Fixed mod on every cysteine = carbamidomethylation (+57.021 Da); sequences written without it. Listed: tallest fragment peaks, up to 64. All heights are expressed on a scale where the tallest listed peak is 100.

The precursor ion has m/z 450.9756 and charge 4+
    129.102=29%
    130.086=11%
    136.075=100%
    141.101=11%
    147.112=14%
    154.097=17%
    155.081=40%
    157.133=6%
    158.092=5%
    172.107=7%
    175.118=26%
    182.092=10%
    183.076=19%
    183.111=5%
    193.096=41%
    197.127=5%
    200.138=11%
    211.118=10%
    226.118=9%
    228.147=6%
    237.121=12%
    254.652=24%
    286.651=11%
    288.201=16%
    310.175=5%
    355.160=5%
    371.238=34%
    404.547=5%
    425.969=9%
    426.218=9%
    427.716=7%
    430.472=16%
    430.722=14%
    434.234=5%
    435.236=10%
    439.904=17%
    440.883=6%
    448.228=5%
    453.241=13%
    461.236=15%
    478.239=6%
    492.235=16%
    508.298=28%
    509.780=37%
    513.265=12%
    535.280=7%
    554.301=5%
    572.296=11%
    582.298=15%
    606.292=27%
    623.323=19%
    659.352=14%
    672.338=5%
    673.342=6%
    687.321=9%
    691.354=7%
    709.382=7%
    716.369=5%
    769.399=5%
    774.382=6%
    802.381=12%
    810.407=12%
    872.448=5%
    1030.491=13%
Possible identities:
* QAGYARPQEIDHM[+15.9949]LR	near certain, 99%
Formula: C76H121N25O24S
Monoisotopic mass: 1799.8737 Da
Error: -0.2 ppm
Bonds covered: 6 of 14
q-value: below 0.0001
Observed mass: 1799.873 Da
Explained peaks:
    129.102=29% = ?
    130.086=11% = ?
    136.075=100% = imm. Y
    141.101=11% = ?
    147.112=14% = ?
    154.097=17% = ?
    155.081=40% = ?
    157.133=6% = ?
    158.092=5% = y1-NH3
    172.107=7% = a2
    175.118=26% = y1
    182.092=10% = b2-H2O
    183.076=19% = b2-NH3
    183.111=5% = ?
    193.096=41% = ?
    197.127=5% = ?
    200.138=11% = ?
    211.118=10% = ?
    226.118=9% = ?
    228.147=6% = ?
    237.121=12% = ?
    254.652=24% = y4-CH4SO^2+
    286.651=11% = y4^2+
    288.201=16% = y2
    310.175=5% = ?
    355.160=5% = int(PQE)
    371.238=34% = y3-CH4SO
    404.547=5% = ?
    425.969=9% = ?
    426.218=9% = ?
    427.716=7% = b8-H2O^2+
    430.472=16% = ?
    430.722=14% = ?
    434.234=5% = ?
    435.236=10% = y3
    439.904=17% = ?
    440.883=6% = ?
    448.228=5% = int(GYAR)
    453.241=13% = ?
    461.236=15% = y11^3+
    478.239=6% = ?
    492.235=16% = b9-H2O^2+
    508.298=28% = y4-CH4SO
    509.780=37% = ?
    513.265=12% = ?
    535.280=7% = ?
    554.301=5% = ?
    572.296=11% = y4
    582.298=15% = ?
    606.292=27% = b11-H2O^2+
    623.323=19% = y5-CH4SO
    659.352=14% = y11-CH4SO^2+
    672.338=5% = ?
    673.342=6% = ?
    687.321=9% = y5
    691.354=7% = y11^2+
    709.382=7% = ?
    716.369=5% = ?
    769.399=5% = ?
    774.382=6% = ?
    802.381=12% = ?
    810.407=12% = ?
    872.448=5% = ?
    1030.491=13% = ?

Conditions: Species of origin: Phaeodactylum tricornutum. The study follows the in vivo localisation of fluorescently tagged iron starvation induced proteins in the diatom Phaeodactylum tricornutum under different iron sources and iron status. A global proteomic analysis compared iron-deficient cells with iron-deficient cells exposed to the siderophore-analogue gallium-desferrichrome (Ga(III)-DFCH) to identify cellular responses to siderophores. Digest: trypsin. Acquired on Q Exactive Plus.